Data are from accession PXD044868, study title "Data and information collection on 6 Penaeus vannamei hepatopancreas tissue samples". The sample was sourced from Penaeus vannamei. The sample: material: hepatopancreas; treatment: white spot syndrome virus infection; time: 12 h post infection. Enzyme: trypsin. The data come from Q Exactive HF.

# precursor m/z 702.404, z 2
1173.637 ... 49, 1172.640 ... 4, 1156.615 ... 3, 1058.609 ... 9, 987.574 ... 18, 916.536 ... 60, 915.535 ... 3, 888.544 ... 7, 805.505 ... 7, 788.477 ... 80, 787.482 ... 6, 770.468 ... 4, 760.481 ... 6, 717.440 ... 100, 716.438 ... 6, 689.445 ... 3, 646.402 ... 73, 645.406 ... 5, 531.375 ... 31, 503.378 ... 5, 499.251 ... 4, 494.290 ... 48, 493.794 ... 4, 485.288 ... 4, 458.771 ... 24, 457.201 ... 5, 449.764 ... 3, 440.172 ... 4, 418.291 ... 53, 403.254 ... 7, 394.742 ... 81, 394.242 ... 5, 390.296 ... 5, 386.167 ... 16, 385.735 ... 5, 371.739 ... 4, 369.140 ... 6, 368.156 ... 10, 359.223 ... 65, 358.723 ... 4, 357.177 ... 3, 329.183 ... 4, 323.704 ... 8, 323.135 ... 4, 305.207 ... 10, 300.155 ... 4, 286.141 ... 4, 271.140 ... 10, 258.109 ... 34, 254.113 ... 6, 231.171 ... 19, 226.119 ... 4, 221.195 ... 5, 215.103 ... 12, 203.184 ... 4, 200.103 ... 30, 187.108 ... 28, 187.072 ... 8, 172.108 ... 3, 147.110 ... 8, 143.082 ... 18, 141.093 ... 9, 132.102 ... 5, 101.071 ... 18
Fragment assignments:
m/z 132.102: y1 +L
m/z 231.171: y2 +V
m/z 418.291: b1 +[iTRAQ8plex]-L
m/z 531.375: b2 +L
m/z 646.402: b3 +D
m/z 717.440: b4 +A
m/z 788.477: b5 +A
m/z 916.536: b6 +Q
m/z 987.574: b7 +A
m/z 1058.609: b8 +A
m/z 1173.637: b9 +D
m/z 770.468: b5-H2O
m/z 1156.615: b9-NH3
m/z 390.296: a1
m/z 503.378: a2
m/z 689.445: a4
m/z 760.481: a5
m/z 888.544: a6
m/z 143.082: int(AA)
m/z 172.108: int(AQ-CO)
m/z 187.072: int(DA)
m/z 187.108: int(DV-CO)
m/z 200.103: int(AQ)
m/z 215.103: int(DV)
m/z 258.109: int(DAA)
m/z 271.140: int(AAQ)
m/z 300.155: int(LDA)
m/z 357.177: int(AADV)
m/z 386.167: int(DAAQ)
m/z 101.071: Q immonium
Top candidate: [iTRAQ8plex]-LLDAAQAADVL
Estimated probability: 0.99
Modified residues: an iTRAQ 8-plex tag on the N-terminus; Chemical formula: C55[13C]7H106N15[15N]O20; Cleavages seen: 10 of 10; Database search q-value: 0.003; Protein: GH5 family protein GH5E (C7M84_015683, A0A423SQ44); Location: 169-179; Observed mass: 1402.793 Da; Stretches of unproven order: none